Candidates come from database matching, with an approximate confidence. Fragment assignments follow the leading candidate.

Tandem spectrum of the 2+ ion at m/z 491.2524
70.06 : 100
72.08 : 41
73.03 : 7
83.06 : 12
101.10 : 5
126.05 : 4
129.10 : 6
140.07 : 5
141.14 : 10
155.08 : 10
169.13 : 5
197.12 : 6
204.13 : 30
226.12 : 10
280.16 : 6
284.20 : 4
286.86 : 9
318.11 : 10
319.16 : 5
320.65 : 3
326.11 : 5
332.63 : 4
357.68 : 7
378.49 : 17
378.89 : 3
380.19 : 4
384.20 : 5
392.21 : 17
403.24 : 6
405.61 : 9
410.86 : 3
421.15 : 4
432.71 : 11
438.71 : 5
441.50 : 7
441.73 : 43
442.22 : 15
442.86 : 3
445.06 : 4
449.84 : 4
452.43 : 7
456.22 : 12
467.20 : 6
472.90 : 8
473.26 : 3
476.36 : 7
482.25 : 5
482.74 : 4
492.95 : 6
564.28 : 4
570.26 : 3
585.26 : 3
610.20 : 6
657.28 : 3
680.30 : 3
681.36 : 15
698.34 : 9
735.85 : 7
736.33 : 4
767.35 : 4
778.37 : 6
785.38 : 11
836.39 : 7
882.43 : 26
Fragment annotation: y2 +GK = 204.13, y3 +D = 319.16, y4 +H = 456.22, y5 +E = 585.26, y6 +L = 698.34, y7 +S = 785.38, y8 +P = 882.43, y8++ = 441.73, b7 = 778.37, y1-H2O = 129.10, y8-H2O++ = 432.71, a2 = 169.13, parent-H2O++ = 482.25, parent-NH3++ = 482.74, internal-LEH = 380.19, Imm-P = 70.06, Imm-V = 72.08
Matches:
1) VPSLEHDGK (prob. 0.99)
Modified residues: none | Monoisotopic mass: 980.4927 Da | Share of listed intensity explained: 51% | Bonds covered: 7 of 8 | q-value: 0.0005 | Protein match: glutathione transferase (L484_005714, W9QWL1) | Measured neutral mass: 980.490 Da

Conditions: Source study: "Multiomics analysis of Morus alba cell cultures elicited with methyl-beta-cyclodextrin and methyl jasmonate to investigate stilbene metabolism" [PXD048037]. Sample from Morus alba. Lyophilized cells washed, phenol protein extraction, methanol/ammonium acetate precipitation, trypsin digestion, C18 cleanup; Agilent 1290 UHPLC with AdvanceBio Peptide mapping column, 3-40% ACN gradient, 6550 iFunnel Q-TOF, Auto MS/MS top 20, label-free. Sample details: material: suspension culture cells; extract: total protein, phenol extraction, tryptic digest. Proteolytic enzyme: trypsin. The mass spectrometer used was 6550 iFunnel Q-TOF LC/MS, with CID as the fragmentation method.